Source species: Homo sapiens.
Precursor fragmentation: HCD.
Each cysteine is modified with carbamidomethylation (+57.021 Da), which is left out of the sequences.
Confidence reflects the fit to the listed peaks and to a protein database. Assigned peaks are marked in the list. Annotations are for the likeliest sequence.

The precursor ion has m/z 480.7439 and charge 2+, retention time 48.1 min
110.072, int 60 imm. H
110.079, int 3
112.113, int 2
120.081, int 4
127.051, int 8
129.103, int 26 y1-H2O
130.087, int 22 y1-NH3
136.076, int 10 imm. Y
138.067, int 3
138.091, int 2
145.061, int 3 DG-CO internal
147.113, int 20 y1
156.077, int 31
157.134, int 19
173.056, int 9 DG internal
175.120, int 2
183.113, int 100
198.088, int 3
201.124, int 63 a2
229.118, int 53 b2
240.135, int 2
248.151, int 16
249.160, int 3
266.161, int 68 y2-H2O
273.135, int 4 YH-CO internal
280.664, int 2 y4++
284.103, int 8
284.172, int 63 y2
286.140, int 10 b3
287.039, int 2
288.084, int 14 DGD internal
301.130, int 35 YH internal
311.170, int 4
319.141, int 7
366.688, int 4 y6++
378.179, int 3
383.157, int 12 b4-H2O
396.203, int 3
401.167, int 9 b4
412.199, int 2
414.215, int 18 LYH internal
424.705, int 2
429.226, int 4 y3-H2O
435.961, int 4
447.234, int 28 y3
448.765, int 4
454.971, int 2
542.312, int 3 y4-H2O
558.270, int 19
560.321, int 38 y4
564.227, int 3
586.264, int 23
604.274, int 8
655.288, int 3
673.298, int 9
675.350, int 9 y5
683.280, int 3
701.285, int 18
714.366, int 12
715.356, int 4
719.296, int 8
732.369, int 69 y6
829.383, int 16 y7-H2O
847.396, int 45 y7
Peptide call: LDGDLYHK, 0.99
PTMs: none
Precursor error: +2.1 ppm
Explained intensity: 67%
Precursor neutral mass: 959.473 Da
Order not shown by the fragments: none